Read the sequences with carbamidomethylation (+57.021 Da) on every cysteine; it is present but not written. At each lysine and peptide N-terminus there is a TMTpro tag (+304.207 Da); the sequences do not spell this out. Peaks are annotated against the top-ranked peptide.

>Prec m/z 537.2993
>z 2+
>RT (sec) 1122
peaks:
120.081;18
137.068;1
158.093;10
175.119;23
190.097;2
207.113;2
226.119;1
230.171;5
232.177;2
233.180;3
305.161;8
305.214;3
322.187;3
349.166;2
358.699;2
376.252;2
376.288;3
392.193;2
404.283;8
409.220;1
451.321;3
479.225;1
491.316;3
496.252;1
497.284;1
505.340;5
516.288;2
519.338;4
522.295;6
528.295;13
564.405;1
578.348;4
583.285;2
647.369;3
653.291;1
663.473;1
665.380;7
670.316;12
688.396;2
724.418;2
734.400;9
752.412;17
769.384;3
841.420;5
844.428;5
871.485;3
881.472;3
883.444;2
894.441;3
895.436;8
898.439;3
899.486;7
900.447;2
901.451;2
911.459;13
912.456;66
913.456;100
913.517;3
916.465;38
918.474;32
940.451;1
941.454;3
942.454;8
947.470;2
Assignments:
immonium F: 120.081
y(1)-17: 158.093
y(1): 175.119
y(2)-17: 305.161
intact tag: 305.214
y(2): 322.187
a(1): 376.288
y(3)-17: 392.193
b(1): 404.283
y(3): 409.220
y(4)-17: 479.225
b(2): 491.316
y(4): 496.252
precursor-18(2+): 528.295
b(3): 578.348
y(5): 583.285
b(4)-18: 647.369
y(6)-17: 653.291
b(4): 665.380
y(6): 670.316
a(5): 724.418
b(5)-18: 734.400
b(5): 752.412
a(6): 871.485
b(6)-18: 881.472
b(6): 899.486
ID: VSSSSFR
Match confidence: 0.99
Next best: none
Mods: only the fixed ones
Theoretical neutral mass: 1072.5838 Da
Precursor error: +0.3 ppm
Explained intensity: 32%
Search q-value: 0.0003
Organism: Mus musculus
Neutral mass: 1072.584 Da
Residues the ladder does not order: none

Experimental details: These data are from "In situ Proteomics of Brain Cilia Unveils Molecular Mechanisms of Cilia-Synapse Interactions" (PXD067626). Sampled organism(s): Mus musculus. The sample: extract: streptavidin-enriched biotinylated proteins; fraction: fraction 7. Peptides were generated by digestion with trypsin. Fragmentation | HCD.